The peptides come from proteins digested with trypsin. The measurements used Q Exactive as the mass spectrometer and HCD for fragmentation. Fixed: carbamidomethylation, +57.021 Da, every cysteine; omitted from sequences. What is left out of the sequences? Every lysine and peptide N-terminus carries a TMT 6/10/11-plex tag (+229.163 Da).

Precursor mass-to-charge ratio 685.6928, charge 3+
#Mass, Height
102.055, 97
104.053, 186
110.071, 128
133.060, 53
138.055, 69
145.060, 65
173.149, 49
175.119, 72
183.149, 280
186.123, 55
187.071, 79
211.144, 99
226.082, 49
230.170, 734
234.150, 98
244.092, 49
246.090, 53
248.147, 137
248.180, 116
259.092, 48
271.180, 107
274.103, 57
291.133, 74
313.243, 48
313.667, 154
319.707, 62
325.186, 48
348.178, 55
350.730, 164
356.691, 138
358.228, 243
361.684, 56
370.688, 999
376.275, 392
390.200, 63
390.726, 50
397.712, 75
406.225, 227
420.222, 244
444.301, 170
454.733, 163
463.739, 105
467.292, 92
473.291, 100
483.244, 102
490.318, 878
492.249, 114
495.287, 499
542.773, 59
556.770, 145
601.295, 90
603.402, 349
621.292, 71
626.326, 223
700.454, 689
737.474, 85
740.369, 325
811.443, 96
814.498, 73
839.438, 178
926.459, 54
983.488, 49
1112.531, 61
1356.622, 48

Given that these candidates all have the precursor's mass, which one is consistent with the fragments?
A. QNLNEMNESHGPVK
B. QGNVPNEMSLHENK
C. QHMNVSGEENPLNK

Option: C; peptide: QHMNVSGEENPLNK. For the b and y ions, the match counts are 2 for A, 3 for B and 21 for C.

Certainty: almost certain, 99%
Peaks accounted for:
102.06	E immonium
104.05	M immonium
110.07	H immonium
145.06	internal SG
183.15	internal PL-CO
187.07	internal GE
211.14	internal PL
226.08	internal EN-H2O
230.17	whole tag
244.09	internal EN
246.09	internal MN
248.15	b(2)++
259.09	internal EE
274.10	internal SGE
313.67	b(3)++
325.19	internal NPL
350.73	y(4)++
358.23	b(1)
361.68	b(4)-H2O++
370.69	b(4)++
376.28	y(1)
420.22	b(5)++
454.73	b(6)-H2O++
463.74	b(6)++
467.29	a(2)
473.29	y(2)-NH3
483.24	b(7)-H2O++
490.32	y(2)
492.25	b(7)++
495.29	b(2)
556.77	b(8)++
603.40	y(3)
621.29	b(9)++
626.33	b(3)
700.45	y(4)
740.37	b(4)
811.44	a(5)
814.50	y(5)
839.44	b(5)
983.49	b(7)
1112.53	b(8)